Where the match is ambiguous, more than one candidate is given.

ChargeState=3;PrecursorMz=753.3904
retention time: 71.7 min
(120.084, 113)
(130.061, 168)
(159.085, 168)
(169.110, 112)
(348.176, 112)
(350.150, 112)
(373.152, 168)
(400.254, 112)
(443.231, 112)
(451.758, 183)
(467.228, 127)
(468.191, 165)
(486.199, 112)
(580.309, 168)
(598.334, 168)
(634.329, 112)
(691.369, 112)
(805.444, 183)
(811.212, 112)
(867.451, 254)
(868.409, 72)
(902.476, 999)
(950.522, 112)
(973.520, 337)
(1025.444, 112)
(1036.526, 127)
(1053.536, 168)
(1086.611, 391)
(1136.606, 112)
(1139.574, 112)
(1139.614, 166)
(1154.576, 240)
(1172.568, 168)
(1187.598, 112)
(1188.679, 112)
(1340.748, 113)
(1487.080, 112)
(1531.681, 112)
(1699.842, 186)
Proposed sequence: QIENLTWWTLAPNWSLGTK
Match confidence: toss-up, 60%
Observed mass: 2257.149 Da
Fragment matches: {"691.369": "y6", "902.476": "y8", "973.520": "y9", "1086.611": "y10", "1172.568": "b9", "400.254": "y4-H2O", "443.231": "y8-NH3++", "467.228": "b4-H2O", "580.309": "b5-H2O", "867.451": "b7-H2O", "868.409": "b7-NH3", "1053.536": "b8-H2O", "1154.576": "b9-H2O"}

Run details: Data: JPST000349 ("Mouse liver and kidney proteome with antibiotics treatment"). The sample material stems from Mus musculus. The protease used was trypsin. Mass spectrometer: TripleTOF 5600.